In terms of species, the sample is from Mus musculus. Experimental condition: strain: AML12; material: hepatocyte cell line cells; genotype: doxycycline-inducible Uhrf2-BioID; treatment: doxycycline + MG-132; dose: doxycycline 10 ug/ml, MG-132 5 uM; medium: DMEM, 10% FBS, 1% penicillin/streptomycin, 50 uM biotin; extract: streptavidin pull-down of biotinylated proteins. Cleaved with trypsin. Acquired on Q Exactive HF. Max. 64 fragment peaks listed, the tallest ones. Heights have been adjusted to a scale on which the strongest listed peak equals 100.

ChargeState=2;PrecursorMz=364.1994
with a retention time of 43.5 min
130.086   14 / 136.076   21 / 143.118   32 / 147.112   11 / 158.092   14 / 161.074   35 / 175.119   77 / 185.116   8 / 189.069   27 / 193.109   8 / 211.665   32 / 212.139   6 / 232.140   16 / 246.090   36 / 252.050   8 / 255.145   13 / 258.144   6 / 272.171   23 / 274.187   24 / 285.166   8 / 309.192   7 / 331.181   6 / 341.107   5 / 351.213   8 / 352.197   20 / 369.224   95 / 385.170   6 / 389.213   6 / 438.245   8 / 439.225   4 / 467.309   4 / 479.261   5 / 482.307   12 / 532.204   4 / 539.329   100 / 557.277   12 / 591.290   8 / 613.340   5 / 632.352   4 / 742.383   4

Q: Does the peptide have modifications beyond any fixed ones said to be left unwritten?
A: No, nothing to report.

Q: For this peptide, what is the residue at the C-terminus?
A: That is arginine (R).

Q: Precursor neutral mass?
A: 726.384 Da, obtained as 2 × (m/z − 1.00728).

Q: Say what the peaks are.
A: 175.119 y1 +R | 272.171 y2 +P | 369.224 y3 +P | 482.307 y4 +L | 539.329 y5 +G | 189.069 b2 +GM | 246.090 b3 +G | 158.092 y1-NH3 | 255.145 y2-NH3 | 351.213 y3-H2O | 352.197 y3-NH3 | 161.074 a2

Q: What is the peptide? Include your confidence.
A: GMGLPPR
Est. probability: 99%

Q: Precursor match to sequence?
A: The calculated m/z equals 364.1996; accordingly, the error equals -0.6 ppm.

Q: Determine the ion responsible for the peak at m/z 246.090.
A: The ion b3 gives the peak at m/z 246.090; it corresponds to the first 3 residues (GMG), charge 1+.